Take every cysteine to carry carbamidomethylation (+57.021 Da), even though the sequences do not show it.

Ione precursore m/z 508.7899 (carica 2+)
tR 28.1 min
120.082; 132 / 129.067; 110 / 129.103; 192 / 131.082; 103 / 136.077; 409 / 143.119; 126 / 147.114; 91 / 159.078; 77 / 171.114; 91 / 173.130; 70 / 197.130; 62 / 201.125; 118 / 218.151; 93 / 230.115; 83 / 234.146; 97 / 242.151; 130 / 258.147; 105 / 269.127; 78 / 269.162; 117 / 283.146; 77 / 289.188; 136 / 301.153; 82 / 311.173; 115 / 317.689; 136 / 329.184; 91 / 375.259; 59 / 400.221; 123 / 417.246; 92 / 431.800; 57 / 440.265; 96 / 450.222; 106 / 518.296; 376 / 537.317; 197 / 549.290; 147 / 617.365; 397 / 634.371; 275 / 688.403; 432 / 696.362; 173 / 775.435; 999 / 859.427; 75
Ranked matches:
1. AGLSAVTQAAK - high
Elemental formula: C43H77N13O15
Monoisotopic mass: 1015.5662 Da
Error: -0.9 ppm
Share of listed intensity explained: 64%
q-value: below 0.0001
From protein: Translation initiation factor eIF2B subunit beta (LOC113492244, A0A7E5VAX0)
Organism: Trichoplusia ni
Order not fixed by the main ion series: A1-G2
Fragment ions: 129.067: b2; 129.103: y1-H2O; 131.082: int SA-CO; 143.119: int GL-CO; 147.114: y1; 159.078: int SA; 171.114: int GL; 201.125: y2-NH3; 218.151: y2; 230.115: int TQ; 242.151: b3; 258.147: int GLS; 289.188: y3; 301.153: int TQA; 311.173: b4-H2O; 329.184: b4; 400.221: b5; 417.246: y4; 518.296: y5; 617.365: y6; 688.403: y7; 775.435: y8

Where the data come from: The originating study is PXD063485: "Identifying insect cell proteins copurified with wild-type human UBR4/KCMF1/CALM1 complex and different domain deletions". The sample was sourced from Trichoplusia ni. Conditions of this sample: strain: High Five cells; material: purified recombinant human UBR4/KCMF1/CALM1 complex with copurified insect proteins; extract: HisTrap affinity and size-exclusion purification. Digestion was done with trypsin. Recorded with HCD fragmentation (instrument: Orbitrap Exploris 480).